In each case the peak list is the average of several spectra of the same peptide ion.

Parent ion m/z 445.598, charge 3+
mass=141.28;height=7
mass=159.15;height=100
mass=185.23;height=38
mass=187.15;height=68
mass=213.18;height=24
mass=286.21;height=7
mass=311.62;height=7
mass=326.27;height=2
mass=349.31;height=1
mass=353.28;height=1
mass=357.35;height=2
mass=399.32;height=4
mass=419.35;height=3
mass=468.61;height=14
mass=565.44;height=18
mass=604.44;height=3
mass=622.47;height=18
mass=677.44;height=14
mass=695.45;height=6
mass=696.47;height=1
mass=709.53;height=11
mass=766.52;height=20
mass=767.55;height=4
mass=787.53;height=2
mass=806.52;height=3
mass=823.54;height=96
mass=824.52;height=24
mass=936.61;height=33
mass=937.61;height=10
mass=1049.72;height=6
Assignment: VSVLLGGSGPALHK (0.99)
Molecular formula: C60H103N17O17 | Calculated monoisotopic mass: 1333.7718 Da | Explained intensity: 82% | Cleavages seen: 8 of 13
Peaks accounted for: 565.44 [y5]; 622.47 [y6]; 709.53 [y7]; 766.52 [y8]; 823.54 [y9]; 936.61 [y10]; 1049.72 [y11]; 187.15 [b2]; 286.21 [b3]; 399.32 [b4]; 604.44 [y6-H2O]; 806.52 [y9-NH3]; 695.45 [b8-H2O]; 159.15 [a2]; 468.61 [y10(2+) or y4]; 696.47 [b8-H2O 13C]; 767.55 [y8 13C]; 824.52 [y9 13C]; 937.61 [y10 13C]

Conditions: The sample comes from Zea mays. Fragmentation method: HCD. Fragment tolerance: 0.5 m/z.